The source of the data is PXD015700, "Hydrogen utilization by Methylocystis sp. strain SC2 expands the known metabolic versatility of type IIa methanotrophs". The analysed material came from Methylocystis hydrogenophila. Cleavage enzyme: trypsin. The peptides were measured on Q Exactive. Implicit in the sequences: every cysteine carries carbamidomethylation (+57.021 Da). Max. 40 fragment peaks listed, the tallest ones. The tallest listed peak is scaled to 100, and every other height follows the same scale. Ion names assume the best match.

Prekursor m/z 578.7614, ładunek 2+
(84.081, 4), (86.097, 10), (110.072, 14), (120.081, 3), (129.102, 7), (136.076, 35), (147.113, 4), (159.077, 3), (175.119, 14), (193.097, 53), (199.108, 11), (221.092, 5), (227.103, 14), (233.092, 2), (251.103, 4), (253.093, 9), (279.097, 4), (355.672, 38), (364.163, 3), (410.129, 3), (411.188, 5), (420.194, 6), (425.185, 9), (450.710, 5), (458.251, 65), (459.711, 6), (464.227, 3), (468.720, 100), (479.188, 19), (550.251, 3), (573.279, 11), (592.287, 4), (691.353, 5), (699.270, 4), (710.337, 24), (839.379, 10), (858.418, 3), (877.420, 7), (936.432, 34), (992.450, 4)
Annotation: 175.119 [y1], 458.251 [y3], 573.279 [y4], 710.337 [y5], 355.672 [y5++], 839.379 [y6], 420.194 [y6++], 936.432 [y7], 468.720 [y7++], 550.251 [y8++], 221.092 [b2], 699.270 [b6], 411.188 [y6-H2O++], 459.711 [y7-H2O++], 193.097 [a2], 199.108 [internal-PE-CO], 227.103 [internal-PE], 253.093 [internal-HD], 364.163 [internal-PEH], 479.188 [internal-PEHD], 110.072 [immonium H], 136.076 [immonium Y]
Candidate: GYPEHDPWR (firm, 99%)
Mods: none; Monoisotopic mass: 1155.5098 Da; Precursor error: -1.3 ppm; Matched intensity: 85%; Bonds covered: 7 of 8; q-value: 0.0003; Measured neutral mass: 1155.508 Da
Probable second peptide in the scan: YDDAVQSAMR, charge 2, m/z 578.26; its peaks: 279.097 [b2], 464.227 [y4], 592.287 [y5], 691.353 [y6], 877.420 [y8], 992.450 [y9]